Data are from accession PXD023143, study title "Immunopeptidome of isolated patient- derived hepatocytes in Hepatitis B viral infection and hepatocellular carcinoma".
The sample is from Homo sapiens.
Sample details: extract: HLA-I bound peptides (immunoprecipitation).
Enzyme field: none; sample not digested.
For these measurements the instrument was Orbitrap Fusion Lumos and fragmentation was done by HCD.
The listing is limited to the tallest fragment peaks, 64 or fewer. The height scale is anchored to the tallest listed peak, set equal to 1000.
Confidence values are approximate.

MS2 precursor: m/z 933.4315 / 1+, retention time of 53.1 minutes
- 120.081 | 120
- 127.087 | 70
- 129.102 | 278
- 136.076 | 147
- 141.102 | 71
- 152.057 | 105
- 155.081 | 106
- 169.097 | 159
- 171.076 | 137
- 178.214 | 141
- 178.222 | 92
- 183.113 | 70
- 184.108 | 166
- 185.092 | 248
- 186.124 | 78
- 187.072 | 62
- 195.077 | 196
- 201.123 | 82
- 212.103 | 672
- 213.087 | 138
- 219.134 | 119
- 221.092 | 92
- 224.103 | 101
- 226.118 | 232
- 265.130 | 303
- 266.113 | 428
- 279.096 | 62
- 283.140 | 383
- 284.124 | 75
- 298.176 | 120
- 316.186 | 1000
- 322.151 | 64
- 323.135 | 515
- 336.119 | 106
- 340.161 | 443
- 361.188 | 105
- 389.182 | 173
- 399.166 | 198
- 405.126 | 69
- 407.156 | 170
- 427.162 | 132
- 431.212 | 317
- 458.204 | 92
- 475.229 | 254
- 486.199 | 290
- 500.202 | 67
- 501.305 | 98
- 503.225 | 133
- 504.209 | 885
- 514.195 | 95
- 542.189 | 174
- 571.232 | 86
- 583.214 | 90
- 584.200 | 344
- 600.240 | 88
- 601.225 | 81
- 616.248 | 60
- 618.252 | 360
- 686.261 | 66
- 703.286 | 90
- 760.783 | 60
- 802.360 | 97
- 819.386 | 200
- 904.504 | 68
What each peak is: 316.186: y3, 504.209: PAGYD internal, 212.103: b2, 323.135: b4-NH3, 340.161: b4, 283.140: b3, 618.252: b6, 431.212: y4, 486.199: b5-NH3, 475.229: a5, 185.092: PS internal, 226.118: PAG internal, 819.386: y8, 389.182: PAGY internal, 407.156: AGYD internal, 184.108: a2, 169.097: PA internal, 136.076: imm(Y), 213.087: DP internal, 503.225: b5, 298.176: y3-H2O, 219.134: y2, 336.119: GYD internal, 221.092: GY internal, 600.240: b6-H2O, 201.123: y2-H2O, 601.225: b6-NH3, 141.102: PA-CO internal, 322.151: b4-H2O, 279.096: YD internal
What it could be: {"NPAGYDPSL": 0.99}
PTMs: none
Chemical formula: C41H60N10O15
Calculated monoisotopic mass: 932.4240 Da
Error: +0.3 ppm
Share of listed intensity explained: 64%
Bond coverage: 7 of 8
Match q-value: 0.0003
Protein match: Protein Wiz (WIZ, O95785)
Protein positions: 491-499
Species: Homo sapiens